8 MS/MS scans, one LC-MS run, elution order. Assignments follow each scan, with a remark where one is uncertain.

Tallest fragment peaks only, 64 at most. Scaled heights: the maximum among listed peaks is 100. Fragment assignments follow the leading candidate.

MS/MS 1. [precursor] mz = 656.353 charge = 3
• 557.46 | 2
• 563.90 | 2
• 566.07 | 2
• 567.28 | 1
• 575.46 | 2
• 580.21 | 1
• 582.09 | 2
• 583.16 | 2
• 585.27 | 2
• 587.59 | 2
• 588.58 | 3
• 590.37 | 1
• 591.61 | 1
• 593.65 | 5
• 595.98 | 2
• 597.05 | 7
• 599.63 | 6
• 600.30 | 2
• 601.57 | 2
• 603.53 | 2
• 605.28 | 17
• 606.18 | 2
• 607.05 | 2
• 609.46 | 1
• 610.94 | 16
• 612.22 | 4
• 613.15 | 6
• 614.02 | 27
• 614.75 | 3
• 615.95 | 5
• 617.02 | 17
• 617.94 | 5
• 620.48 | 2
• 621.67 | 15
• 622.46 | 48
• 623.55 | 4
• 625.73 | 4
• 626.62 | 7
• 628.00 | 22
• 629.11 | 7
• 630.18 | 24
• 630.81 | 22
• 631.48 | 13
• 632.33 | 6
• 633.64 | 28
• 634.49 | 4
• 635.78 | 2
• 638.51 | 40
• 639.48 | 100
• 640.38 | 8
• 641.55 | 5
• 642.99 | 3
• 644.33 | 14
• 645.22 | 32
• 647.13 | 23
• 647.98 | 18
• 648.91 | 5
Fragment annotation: nothing assigned
Plausible peptides: no confident match

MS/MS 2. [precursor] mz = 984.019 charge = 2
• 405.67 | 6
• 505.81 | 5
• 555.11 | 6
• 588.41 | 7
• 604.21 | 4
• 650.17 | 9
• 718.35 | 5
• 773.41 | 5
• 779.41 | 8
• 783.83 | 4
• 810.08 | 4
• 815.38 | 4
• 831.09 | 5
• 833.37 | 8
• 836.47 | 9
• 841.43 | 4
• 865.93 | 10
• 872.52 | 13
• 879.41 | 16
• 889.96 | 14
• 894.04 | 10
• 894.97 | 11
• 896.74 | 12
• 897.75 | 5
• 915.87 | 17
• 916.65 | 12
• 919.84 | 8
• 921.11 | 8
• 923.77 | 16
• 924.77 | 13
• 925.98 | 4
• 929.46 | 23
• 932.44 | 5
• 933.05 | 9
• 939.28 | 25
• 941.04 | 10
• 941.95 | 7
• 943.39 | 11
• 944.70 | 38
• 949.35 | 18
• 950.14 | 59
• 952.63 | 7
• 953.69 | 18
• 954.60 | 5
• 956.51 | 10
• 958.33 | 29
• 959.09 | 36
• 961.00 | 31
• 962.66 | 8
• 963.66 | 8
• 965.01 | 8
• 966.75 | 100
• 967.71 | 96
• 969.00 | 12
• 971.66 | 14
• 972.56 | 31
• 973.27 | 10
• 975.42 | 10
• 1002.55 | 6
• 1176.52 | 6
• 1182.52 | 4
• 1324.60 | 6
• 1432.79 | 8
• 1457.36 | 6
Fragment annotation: nothing assigned
Plausible peptides: no reliable match

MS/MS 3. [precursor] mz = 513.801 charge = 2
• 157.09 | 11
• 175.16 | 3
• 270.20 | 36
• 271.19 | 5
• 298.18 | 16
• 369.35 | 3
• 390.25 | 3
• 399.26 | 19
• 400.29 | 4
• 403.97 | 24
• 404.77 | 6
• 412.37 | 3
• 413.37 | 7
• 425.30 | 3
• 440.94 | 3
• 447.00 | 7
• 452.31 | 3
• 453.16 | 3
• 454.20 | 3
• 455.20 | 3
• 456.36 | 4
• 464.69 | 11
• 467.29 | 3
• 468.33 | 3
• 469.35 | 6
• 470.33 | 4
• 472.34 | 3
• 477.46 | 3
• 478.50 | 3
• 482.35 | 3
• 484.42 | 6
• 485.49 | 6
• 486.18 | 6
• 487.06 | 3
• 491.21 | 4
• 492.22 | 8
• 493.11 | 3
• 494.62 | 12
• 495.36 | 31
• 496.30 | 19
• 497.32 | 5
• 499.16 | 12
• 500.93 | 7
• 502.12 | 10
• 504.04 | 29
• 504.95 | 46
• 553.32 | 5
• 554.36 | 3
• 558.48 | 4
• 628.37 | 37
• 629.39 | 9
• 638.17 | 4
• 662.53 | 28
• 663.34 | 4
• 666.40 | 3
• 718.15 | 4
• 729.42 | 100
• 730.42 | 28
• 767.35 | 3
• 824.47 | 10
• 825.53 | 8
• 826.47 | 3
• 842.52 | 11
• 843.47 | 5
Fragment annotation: nothing assigned
Plausible peptides: not identified

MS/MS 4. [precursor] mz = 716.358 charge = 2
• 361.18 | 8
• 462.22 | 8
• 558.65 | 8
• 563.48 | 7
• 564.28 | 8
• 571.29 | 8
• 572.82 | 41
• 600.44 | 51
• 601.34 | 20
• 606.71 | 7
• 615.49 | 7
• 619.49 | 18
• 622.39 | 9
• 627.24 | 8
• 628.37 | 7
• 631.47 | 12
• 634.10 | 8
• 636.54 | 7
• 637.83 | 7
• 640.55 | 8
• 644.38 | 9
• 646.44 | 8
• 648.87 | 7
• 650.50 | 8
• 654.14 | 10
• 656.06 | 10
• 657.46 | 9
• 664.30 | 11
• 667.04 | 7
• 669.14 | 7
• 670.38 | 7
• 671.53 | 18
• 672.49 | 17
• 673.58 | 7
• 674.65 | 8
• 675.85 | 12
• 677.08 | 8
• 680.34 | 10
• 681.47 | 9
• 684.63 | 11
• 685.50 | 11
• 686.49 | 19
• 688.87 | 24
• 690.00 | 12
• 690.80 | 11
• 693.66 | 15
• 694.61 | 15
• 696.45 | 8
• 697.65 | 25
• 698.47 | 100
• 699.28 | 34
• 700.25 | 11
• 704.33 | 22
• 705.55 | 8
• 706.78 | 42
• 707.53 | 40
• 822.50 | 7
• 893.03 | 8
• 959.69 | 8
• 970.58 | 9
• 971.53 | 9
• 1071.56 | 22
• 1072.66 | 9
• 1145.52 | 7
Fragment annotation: nothing assigned
Plausible peptides: unassigned

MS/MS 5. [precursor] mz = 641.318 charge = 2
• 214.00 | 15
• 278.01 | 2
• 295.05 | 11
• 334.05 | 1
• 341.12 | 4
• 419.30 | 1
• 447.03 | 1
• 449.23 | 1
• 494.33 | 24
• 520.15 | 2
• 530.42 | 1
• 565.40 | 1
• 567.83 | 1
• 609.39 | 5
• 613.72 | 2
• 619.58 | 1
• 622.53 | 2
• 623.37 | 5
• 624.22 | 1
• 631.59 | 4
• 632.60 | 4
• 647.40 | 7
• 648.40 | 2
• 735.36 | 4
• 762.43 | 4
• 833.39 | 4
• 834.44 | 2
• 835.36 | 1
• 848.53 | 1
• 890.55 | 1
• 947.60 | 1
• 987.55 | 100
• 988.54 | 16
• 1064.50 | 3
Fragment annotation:
mz,ion
278.01,b(2)-17
295.05,b(2)
494.33,y(9)^2
520.15,b(5)
647.40,y(5)
648.40,y(5) iso1
762.43,y(6)
833.39,y(7)
834.44,y(7) iso1
987.55,y(9)
988.54,y(9) iso1
Plausible peptides:
  FM[Oxidation]PGADPYLVR (confidence 98%)

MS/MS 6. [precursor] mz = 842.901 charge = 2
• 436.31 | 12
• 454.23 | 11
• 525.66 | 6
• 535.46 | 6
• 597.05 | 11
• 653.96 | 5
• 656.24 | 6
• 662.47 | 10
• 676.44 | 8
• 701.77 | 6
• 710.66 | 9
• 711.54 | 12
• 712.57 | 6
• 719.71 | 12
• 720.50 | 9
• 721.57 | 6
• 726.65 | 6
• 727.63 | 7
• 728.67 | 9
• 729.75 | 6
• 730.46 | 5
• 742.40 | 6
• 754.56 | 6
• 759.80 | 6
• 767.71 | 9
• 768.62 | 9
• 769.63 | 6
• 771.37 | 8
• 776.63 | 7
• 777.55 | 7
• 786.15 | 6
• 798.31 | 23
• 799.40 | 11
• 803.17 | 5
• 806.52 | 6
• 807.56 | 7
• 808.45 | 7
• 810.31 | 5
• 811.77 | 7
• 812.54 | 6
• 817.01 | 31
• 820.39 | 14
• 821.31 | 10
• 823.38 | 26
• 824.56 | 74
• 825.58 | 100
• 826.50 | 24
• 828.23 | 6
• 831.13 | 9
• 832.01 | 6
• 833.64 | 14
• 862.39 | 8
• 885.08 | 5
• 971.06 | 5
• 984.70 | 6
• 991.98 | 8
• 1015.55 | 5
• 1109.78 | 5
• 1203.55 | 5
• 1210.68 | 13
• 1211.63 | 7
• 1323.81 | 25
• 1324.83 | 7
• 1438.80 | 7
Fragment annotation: nothing assigned
Plausible peptides: unassigned

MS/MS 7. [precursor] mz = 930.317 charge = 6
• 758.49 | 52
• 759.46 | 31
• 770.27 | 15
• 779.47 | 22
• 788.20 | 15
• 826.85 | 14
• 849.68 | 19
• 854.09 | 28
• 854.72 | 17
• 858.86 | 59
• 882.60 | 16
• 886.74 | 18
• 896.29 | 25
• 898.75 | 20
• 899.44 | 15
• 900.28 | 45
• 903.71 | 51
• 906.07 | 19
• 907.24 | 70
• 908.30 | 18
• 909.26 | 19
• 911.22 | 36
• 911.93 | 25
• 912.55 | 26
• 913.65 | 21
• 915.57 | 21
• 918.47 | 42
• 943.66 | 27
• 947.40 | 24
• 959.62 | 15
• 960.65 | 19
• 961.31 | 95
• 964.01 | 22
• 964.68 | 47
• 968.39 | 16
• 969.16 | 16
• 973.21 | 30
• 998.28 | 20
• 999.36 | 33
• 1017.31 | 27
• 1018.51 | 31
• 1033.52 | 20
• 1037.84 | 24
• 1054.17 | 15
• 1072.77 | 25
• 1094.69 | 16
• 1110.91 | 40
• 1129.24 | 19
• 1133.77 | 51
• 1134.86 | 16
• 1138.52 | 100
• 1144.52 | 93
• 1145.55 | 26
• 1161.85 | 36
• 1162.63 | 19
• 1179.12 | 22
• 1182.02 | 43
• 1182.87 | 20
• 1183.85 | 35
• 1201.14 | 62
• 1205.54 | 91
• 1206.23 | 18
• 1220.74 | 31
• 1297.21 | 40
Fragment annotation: nothing assigned
Plausible peptides: no peptide assigned

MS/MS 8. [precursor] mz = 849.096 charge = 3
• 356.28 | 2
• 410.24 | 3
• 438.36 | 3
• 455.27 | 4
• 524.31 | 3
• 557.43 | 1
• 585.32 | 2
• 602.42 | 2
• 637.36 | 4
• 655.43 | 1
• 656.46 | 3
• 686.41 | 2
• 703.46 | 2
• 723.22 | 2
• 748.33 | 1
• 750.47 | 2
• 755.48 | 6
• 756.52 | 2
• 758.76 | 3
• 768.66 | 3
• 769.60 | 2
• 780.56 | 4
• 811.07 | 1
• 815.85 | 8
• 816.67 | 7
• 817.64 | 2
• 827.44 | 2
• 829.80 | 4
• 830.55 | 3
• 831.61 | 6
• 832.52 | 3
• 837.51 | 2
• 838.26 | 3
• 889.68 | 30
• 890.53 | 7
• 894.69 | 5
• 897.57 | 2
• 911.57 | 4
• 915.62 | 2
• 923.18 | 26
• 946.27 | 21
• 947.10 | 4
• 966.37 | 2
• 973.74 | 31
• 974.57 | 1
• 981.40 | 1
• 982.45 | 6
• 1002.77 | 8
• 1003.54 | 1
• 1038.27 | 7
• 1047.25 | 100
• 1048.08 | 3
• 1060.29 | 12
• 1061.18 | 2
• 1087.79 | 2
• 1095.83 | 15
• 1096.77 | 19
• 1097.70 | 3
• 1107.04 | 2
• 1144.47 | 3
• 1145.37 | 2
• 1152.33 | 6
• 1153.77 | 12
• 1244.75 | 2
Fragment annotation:
mz,ion
524.31,b(5)-18
637.36,b(6)-18
815.85,y(15)^2
889.68,y(16)^2
946.27,y(17)^2
1060.29,y(19)^2
1095.83,y(20)^2
1152.33,y(21)^2
Plausible peptides:
  ELIADLLFDADEGLAGHVSEQFR (confidence 90%)

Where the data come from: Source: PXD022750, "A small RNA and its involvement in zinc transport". The sample is from Haloferax volcanii. Cells lysed by sonication; cytosolic and membrane fractions separated by ultracentrifugation; 20 µg protein by 1D SDS-PAGE, 10 gel slices, in-gel trypsin digestion; C18 nano-LC (EASY-nLC II), 86 min gradient, LTQ Orbitrap Velos Pro, label-free. Sample details: strain: H66; genotype: wild type; material: cells; extract: cytosolic fraction; medium: Hv-Ca medium with uracil; time: exponential phase (OD650 0.6-0.74). The peptides come from proteins digested with trypsin. MS2 spectra: CID, acquired on LTQ Orbitrap Velos. Fragment tolerance: 0.5 m/z.